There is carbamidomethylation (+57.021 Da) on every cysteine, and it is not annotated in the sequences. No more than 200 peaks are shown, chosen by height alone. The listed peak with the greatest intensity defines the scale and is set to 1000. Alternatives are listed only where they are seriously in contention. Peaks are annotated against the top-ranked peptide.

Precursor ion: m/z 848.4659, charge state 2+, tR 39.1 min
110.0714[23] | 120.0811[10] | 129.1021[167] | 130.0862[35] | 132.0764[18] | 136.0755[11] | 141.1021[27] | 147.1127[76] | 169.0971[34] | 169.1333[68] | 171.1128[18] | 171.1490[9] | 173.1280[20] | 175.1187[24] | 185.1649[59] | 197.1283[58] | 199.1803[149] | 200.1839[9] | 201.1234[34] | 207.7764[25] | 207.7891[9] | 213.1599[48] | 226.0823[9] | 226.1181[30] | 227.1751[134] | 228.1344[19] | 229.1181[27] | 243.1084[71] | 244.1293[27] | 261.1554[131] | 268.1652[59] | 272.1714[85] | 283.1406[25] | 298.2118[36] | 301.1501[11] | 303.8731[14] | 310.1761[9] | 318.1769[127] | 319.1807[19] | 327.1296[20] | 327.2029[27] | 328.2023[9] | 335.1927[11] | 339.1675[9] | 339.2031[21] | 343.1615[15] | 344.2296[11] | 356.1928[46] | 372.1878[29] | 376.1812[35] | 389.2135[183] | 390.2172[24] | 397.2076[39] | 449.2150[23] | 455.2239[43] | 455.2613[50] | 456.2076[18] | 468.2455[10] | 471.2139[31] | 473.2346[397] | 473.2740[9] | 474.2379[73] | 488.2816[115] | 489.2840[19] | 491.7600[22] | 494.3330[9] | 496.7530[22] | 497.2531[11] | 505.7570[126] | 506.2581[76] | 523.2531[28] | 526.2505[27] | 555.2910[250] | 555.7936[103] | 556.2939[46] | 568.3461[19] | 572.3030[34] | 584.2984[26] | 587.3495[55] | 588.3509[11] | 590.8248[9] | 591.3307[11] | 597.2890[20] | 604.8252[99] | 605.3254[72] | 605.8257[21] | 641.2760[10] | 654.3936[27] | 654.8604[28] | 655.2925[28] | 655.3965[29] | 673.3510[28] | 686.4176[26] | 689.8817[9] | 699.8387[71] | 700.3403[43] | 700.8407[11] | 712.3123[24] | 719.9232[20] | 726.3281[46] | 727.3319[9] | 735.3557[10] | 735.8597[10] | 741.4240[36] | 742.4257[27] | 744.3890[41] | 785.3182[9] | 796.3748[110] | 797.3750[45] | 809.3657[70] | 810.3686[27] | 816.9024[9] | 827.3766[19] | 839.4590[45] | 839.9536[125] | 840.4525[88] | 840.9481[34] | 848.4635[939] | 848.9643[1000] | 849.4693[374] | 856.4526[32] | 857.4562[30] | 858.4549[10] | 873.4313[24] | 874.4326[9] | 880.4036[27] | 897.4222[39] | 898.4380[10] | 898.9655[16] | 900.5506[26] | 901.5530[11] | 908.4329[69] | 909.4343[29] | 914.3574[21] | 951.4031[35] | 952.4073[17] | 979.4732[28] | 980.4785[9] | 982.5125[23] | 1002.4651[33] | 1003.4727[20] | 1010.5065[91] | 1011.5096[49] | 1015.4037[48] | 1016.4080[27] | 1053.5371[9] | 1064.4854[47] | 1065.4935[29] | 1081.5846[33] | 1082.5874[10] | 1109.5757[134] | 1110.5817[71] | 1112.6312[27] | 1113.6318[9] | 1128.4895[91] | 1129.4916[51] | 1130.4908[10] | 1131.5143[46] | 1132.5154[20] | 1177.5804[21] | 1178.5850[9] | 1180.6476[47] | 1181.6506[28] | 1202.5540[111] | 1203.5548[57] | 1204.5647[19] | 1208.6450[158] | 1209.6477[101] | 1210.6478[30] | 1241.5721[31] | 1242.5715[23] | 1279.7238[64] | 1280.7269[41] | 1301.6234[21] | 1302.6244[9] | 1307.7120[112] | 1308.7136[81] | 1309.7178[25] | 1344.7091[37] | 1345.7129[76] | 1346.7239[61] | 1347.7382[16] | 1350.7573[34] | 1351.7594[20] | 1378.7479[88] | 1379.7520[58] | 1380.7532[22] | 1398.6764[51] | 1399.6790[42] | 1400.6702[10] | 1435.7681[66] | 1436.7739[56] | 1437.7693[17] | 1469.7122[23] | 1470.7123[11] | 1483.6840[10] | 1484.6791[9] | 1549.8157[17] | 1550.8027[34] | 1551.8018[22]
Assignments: 129.10 y(1)-H2O; 130.09 y(1)-NH3; 147.11 y(1); 171.11 VA internal; 185.16 IV-CO internal; 213.16 IV internal; 228.13 VAG internal; 243.11 AGN internal; 244.13 y(2)-NH3; 261.16 y(2); 298.21 VVV internal; 301.15 y(3)-NH3; 318.18 y(3); 319.18 y(3) M+1; 327.20 VVAG internal; 372.19 y(4)-NH3; 389.21 y(4); 390.22 y(4) M+1; 449.22 b(8)++; 471.21 b(4); 488.28 y(5); 489.28 y(5) M+1; 496.75 b(9)-H2O++; 497.25 b(9)-H2O++ M+1; 505.76 b(9)++; 506.26 b(9)++ M+1; 555.29 b(10)++; 555.79 b(10)++ M+1; 556.29 b(10)++ M+2; 584.30 b(5); 587.35 y(6); 588.35 y(6) M+1; 604.83 b(11)++; 605.33 b(11)++ M+1; 605.83 b(11)++ M+2; 686.42 y(7); 689.88 b(13)++; 719.92 y(14)++; 796.37 b(7); 797.38 b(7) M+1; 839.46 p-H2O++; 839.95 p-NH3++; 840.45 p-NH3++ M+1; 840.95 p-NH3++ M+2; 848.46 p++; 848.96 p++ M+1; 849.47 p++ M+2; 880.40 b(8)-NH3; 897.42 b(8); 900.55 y(9); 901.55 y(9) M+1; 982.51 a(9); 1010.51 b(9); 1011.51 b(9) M+1; 1081.58 a(10); 1082.59 a(10) M+1; 1109.58 b(10); 1110.58 b(10) M+1; 1112.63 y(11); 1113.63 y(11) M+1; 1180.65 a(11); 1181.65 a(11) M+1; 1208.65 b(11); 1209.65 b(11) M+1; 1210.65 b(11) M+2; 1279.72 a(12); 1280.73 a(12) M+1; 1307.71 b(12); 1308.71 b(12) M+1; 1309.72 b(12) M+2; 1350.76 a(13); 1351.76 a(13) M+1; 1378.75 b(13); 1379.75 b(13) M+1; 1380.75 b(13) M+2; 1435.77 b(14); 1436.77 b(14) M+1; 1437.77 b(14) M+2; 1549.82 b(15)
First choice: CPGRIPDTIVVVAGNK
Confidence in the match: 0.99
Monoisotopic mass: 1694.9138 Da
Intensity explained: 62%
Backbone bonds with an ion: 12 of 15
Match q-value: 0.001
Source protein: Myosin-binding protein C, cardiac-type (MYBPC3, Q14896)
Taxon: Homo sapiens

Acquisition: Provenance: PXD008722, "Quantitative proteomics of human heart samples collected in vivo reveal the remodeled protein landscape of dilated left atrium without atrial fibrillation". Sampled organism(s): Homo sapiens. The sample: material: right atrium biopsy; clinical group: mitral valve regurgitation; fraction: 4. The protease used was trypsin. Fragmentation by HCD; spectra measured on Q Exactive.